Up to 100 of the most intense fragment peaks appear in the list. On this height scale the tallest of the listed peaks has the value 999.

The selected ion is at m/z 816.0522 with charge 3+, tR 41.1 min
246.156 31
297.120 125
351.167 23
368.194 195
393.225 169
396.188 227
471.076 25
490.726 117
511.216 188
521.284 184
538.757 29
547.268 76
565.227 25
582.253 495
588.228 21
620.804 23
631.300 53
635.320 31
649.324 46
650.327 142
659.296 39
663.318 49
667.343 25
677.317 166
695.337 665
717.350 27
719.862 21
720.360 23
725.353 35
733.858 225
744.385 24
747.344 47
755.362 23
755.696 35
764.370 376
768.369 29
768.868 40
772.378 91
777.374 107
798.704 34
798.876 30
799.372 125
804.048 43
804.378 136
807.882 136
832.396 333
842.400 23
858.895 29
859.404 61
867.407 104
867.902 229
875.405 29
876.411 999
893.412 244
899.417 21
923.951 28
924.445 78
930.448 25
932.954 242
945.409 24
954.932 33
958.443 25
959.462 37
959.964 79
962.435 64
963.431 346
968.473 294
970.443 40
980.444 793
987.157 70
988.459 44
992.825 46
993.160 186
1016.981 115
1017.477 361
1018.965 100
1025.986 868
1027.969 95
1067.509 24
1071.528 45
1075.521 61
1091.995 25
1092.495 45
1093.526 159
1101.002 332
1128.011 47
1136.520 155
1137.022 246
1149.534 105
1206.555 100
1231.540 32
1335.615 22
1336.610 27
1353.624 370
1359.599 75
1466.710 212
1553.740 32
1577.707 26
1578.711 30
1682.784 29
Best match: [Gln->pyro-Glu]-QANVDAIHPGYGFLSENEQFAR
Certainty: near certain, 99%
Other possibilities: none in contention
Elemental formula: C109H156N30O35 | Calculated mass: 2445.1349 Da | Intensity explained: 87% | Backbone bonds with an ion: 18 of 21 | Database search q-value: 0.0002 | Species: Staphylococcus aureus
Labelled peaks: {"y2+": 246.16, "b3+": 297.12, "a4+": 368.19, "y3+": 393.23, "b4+": 396.19, "y8++": 490.73, "b5+": 511.22, "y4+": 521.28, "y9-NH3++": 538.76, "y9++": 547.27, "b6-NH3+": 565.23, "b6+": 582.25, "y10++": 620.80, "int(PGYGFL)": 635.32, "y5+": 650.33, "a7+": 667.34, "b13++": 677.32, "b7+": 695.34, "y19+++": 717.35, "b14++": 733.86, "y6-NH3+": 747.34, "y20+++": 755.36, "y20+++ 13C": 755.70, "y6+": 764.37, "b15-H2O++": 768.37, "b15-H2O++ 13C": 768.87, "b15++": 777.37, "y14-H2O++": 798.88, "y14-NH3++": 799.37, "y14++": 807.88, "b8+": 832.40, "y15-H2O++": 867.41, "y15-NH3++": 867.90, "y7-H2O+": 875.41, "y15++": 876.41, "y7+": 893.41, "y16-H2O++": 923.95, "y16-NH3++": 924.45, "y16++": 932.95, "b18-NH3++": 954.93, "y17-H2O++": 959.46, "y17-NH3++": 959.96, "y8-H2O+": 962.44, "b18++": 963.43, "y17++": 968.47, "y8+": 980.44, "y18-H2O++": 1016.98, "y18-NH3++": 1017.48, "y18++": 1025.99, "y19++": 1075.52, "b20-H2O++": 1092.00, "b20-NH3++": 1092.50, "y9+": 1093.53, "b20++": 1101.00, "b21-NH3++": 1128.01, "b21++": 1136.52, "b21++ 13C": 1137.02, "b11+": 1149.53, "b12+": 1206.56, "b13-H2O+": 1335.62, "b13-H2O+ 13C": 1336.61, "b13+": 1353.62, "b14+": 1466.71, "b15+": 1553.74, "b16+": 1682.78}

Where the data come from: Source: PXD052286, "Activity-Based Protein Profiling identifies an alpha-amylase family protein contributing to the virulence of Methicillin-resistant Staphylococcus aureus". Sample from Staphylococcus aureus. Experimental condition: strain: USA300 JE2; material: cells; medium: tryptic soy agar with 100 mM MgCl2; time: 24 h growth; extract: streptavidin enrichment of probe-labelled proteins. Enzyme used for proteolysis: trypsin. Spectra were recorded on LTQ Orbitrap using CID fragmentation.